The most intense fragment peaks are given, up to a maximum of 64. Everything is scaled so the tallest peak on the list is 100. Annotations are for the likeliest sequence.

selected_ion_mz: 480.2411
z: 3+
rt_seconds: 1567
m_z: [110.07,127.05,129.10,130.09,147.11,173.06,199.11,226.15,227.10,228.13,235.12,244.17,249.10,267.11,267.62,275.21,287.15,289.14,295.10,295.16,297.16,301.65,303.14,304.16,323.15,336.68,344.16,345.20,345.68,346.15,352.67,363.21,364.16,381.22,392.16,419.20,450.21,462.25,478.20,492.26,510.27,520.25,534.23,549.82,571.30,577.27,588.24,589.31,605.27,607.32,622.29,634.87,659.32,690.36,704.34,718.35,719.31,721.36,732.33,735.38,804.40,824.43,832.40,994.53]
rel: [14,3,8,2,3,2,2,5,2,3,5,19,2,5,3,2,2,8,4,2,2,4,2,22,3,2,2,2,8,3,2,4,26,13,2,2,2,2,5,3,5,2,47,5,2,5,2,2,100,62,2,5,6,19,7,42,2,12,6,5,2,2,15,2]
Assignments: {"imm(H)": 110.07, "y1-H2O": 129.10, "y1-NH3": 130.09, "y1": 147.11, "int PE-CO": 199.11, "y2-H2O": 226.15, "int PE": 227.10, "int LN": 228.13, "int HP": 235.12, "y2": 244.17, "int EH-H2O": 249.10, "int EH": 267.11, "b4²⁺": 267.62, "b2-NH3": 287.15, "y5-H2O²⁺": 295.16, "b5²⁺": 303.14, "y5²⁺": 304.16, "int PEH-H2O": 346.15, "y6-NH3²⁺": 352.67, "y3-H2O": 363.21, "int PEH": 364.16, "y3": 381.22, "b3": 419.20, "int NPEH": 478.20, "y4-H2O": 492.26, "y4": 510.27, "b4": 534.23, "a5": 577.27, "b5-NH3": 588.24, "y5-H2O": 589.31, "b5": 605.27, "y5": 607.32, "a6": 690.36, "y6-NH3": 704.34, "b6": 718.35, "y6": 721.36, "a7": 804.40, "b7": 832.40}
Top hit: FRDDALNPEHPK
Conf.: 99%
Elemental formula: C63H95N19O20 | Theoretical neutral mass: 1437.7001 Da | Precursor mass error: +1.0 ppm | Explained intensity: 85% | Bond coverage: 9 of 11 | Precursor neutral mass: 1437.701 Da | Stretches of unproven order: F1-D3

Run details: Species listed for the study: Sulfurospirillum multivorans and Sulfurospirillum cavolei NBRC 109482. Sample conditions: material: cells; extract: crude extract, short SDS gel cleanup. The digestion used trypsin. MS instrument: Orbitrap Fusion | fragmentation: HCD.